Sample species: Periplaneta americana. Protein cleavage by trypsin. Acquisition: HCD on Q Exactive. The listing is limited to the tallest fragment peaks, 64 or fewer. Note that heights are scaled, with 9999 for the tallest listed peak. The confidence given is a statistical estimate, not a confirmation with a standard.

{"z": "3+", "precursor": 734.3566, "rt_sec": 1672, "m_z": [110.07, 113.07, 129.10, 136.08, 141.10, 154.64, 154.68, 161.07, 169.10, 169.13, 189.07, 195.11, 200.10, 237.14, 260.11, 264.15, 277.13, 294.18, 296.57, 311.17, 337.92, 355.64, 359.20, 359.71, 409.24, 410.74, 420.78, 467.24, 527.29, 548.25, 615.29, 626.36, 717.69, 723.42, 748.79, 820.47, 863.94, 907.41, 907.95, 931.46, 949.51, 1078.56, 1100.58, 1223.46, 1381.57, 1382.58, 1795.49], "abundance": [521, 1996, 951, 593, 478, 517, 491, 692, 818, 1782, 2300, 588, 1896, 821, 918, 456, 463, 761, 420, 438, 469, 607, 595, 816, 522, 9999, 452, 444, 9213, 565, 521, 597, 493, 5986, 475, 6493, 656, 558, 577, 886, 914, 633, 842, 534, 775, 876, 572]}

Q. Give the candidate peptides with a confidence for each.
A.
1) GMAQSYEDKLEEPPVPASPR [99%]

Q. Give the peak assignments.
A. 359.20 y3, 527.29 y5, 264.15 y5^2, 626.36 y6, 723.42 y7, 820.47 y8, 410.74 y8^2, 949.51 y9, 1078.56 y10, 863.94 y15^2, 189.07 b2, 260.11 b3, 161.07 a2, 141.10 internal PA-CO, 169.10 internal PA, 195.11 internal PP, 200.10 internal AQ, 294.18 internal PPV, 136.08 imm(Y)

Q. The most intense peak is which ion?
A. Ion: y8^2. m/z: 410.74. Corresponds to the last 8 residues (PPVPASPR), charge 2+.

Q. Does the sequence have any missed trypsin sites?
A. 1 in total, after K9.